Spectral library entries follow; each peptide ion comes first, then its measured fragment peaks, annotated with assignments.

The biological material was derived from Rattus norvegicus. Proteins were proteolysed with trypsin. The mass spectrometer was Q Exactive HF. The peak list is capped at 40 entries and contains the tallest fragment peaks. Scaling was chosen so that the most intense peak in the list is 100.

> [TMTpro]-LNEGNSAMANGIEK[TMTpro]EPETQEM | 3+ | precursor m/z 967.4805
150.0583  16 "y(1)+"
227.1025  15 "int EP"
230.1134  21 "int TQ"
261.0903  17 "y(2)-H2O+"
305.2143  20 "whole tag"
328.1503  12 "int PET"
359.1557  14 "int ETQ"
388.2878  18
389.1489  13 "y(3)-H2O+"
418.2984  24 "b(1)+"
456.2091  15 "int PETQ"
532.3430  22 "b(2)+"
562.3519  26 "int EK[TMTpro]"
585.2518  21 "int PETQE"
661.3849  35 "b(3)+"
691.3950  24 "int EK[TMTpro]E"
718.4052  28 "b(4)+"
734.3027  59 "y(6)+"
832.4478  42 "b(5)+"
861.5000  18
901.4694  100 "b(6)-H2O+"
919.4803  70 "b(6)+"
962.5231  11 "a(7)+"
972.5064  48 "b(7)-H2O+"
975.5434  16
990.5175  88 "b(7)+"
1046.5789  15
1121.5583  48 "b(8)+"
1146.5961  12
1192.5956  26 "b(9)+"
1295.6481  18 "y(8)+"
1306.6371  16 "b(10)+"
1363.6594  76 "b(11)+"
1424.6903  25 "y(9)+"
2010.0939  16 "a(14)+"
2021.0645  18 "b(14)-NH3+"
2038.0872  56 "b(14)+"
2139.1375  24 "a(15)+"
2149.1052  33 "b(15)-H2O+"
2167.1313  92 "b(15)+"
Assignment confidence: high